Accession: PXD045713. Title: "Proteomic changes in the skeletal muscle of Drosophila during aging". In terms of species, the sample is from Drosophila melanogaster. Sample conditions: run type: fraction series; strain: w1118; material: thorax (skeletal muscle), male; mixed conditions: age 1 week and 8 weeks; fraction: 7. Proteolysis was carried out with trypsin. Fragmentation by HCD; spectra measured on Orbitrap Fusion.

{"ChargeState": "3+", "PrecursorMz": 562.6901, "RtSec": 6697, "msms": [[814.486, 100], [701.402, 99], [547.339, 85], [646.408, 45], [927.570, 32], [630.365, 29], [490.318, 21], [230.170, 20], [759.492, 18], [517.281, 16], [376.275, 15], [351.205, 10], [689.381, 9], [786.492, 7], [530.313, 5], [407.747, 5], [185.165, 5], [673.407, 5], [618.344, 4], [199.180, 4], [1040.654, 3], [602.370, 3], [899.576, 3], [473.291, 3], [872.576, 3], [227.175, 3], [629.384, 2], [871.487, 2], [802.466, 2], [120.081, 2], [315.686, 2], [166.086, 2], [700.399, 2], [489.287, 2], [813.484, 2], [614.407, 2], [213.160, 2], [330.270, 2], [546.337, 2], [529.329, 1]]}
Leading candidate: [+229.1629]-GTEIALIIVGNK[+229.1629]
Chance of being right: 99%
Next best: none
Modified residues: a TMT 6/10/11-plex tag on the N-terminus and a TMT 6/10/11-plex tag on K12; Molecular formula: C71[13C]8H138N16[15N]2O21; Share of listed intensity explained: 92%; Bonds covered: 9 of 11; Measured neutral mass: 1685.048 Da; Residues whose order the peaks leave open: G1-E3
Fragment assignments: 185.165 (int(IV-CO)) | 199.180 (int(LI-CO)) | 213.160 (int(IV)) | 227.175 (int(LI)) | 230.170 (cleaved tag) | 376.275 (y1) | 473.291 (y2-NH3) | 489.287 (a3) | 490.318 (y2) | 517.281 (b3) | 529.329 (y3-H2O) | 530.313 (y3-NH3) | 547.339 (y3) | 602.370 (a4) | 629.384 (y4-NH3) | 630.365 (b4) | 646.408 (y4) | 673.407 (a5) | 701.402 (b5) | 759.492 (y5) | 786.492 (a6) | 814.486 (b6) | 872.576 (y6) | 899.576 (a7) | 927.570 (b7) | 1040.654 (b8)